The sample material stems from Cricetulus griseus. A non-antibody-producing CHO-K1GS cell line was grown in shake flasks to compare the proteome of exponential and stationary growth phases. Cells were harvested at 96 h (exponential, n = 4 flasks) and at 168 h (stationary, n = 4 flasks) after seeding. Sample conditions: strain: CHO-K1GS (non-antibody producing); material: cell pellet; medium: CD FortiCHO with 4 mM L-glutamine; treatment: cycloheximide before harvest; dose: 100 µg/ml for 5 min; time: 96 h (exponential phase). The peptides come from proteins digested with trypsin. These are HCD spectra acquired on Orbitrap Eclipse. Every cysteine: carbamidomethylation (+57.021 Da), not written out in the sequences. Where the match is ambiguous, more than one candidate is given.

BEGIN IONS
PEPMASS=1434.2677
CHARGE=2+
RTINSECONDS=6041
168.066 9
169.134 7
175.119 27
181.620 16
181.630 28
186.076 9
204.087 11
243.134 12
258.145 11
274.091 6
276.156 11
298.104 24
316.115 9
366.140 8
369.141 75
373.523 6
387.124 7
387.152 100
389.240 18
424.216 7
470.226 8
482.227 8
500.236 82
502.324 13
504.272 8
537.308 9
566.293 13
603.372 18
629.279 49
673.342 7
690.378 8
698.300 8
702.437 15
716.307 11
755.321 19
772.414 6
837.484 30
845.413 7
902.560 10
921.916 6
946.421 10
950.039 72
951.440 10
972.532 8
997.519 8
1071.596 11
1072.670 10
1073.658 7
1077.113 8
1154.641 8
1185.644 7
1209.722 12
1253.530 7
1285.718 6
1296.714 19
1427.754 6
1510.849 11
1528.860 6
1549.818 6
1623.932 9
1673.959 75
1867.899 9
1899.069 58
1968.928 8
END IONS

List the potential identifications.
1. [+42.0106]-GESALESGPVPGAPGGGPVHAVTVVTLLEK 99%

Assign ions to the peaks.
ion	m/z
internal LE	243.13
y(2)-H2O	258.15
y(2)	276.16
b(3)-H2O	298.10
b(3)	316.12
b(4)-H2O	369.14
b(4)	387.15
y(3)	389.24
b(5)-H2O	482.23
b(5)	500.24
y(4)	502.32
y(5)	603.37
b(6)	629.28
b(7)-H2O	698.30
y(6)	702.44
b(7)	716.31
b(8)-H2O	755.32
y(17)++	837.48
y(8)	902.56
y(20)++	950.04
b(10)-H2O	951.44
y(10)	1072.67
y(11)	1209.72
y(17)	1673.96
y(20)	1899.07

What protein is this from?
Protein kinase C delta-binding protein (I79_022091, G3IEE4), residues 2 to 31 (other genes whose proteins hold it: 1).

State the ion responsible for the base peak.
The ion b(4) gives the peak at m/z 387.152; it corresponds to the first 4 residues (GESA), charge 1+.

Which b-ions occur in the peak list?
b3, b4, b5, b6 and b7.